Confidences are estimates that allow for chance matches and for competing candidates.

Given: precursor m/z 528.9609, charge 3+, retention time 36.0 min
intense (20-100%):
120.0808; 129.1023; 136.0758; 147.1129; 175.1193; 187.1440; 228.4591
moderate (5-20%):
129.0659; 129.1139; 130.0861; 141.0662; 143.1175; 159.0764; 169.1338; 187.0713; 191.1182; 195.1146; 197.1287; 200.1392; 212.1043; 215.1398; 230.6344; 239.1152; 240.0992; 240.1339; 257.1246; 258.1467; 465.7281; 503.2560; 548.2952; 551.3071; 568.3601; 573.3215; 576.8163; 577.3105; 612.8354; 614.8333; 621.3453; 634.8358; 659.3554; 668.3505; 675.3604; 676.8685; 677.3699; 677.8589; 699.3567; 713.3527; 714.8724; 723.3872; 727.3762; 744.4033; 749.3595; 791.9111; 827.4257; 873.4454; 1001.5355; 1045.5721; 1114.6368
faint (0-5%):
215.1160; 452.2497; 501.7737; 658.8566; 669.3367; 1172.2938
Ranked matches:
1. TIQQLKEQLNNQK [0.99]
Modified residues: none; Elemental formula: C67H117N21O23; Error: -1.4 ppm; Intensity explained: 41%; Observed mass: 1583.861 Da; Residues whose order the peaks leave open: T1-I2, Q8-L9, N11-Q12
Fragment matches: 129.1023 y1-H2O, 130.0861 y1-NH3, 147.1129 y1, 187.1440 a2, 195.1146 y3++, 197.1287 b2-H2O, 215.1398 b2, 258.1467 y2-NH3, 503.2560 y4, 612.8354 y10-H2O++, 676.8685 y11-H2O++, 677.3699 y11-NH3++, 727.3762 y6-NH3, 744.4033 y6, 873.4454 y7, 1001.5355 y8, 1114.6368 y9

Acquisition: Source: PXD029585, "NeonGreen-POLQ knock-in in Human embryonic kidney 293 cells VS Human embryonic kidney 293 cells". Material from Homo sapiens was analysed. Recorded for this sample: strain: HEK-293T; material: nuclear extract; extract: mNeonGreen-Trap immunoprecipitation. The proteins had been digested by trypsin. MS/MS on Orbitrap Exploris 480, fragmentation by HCD.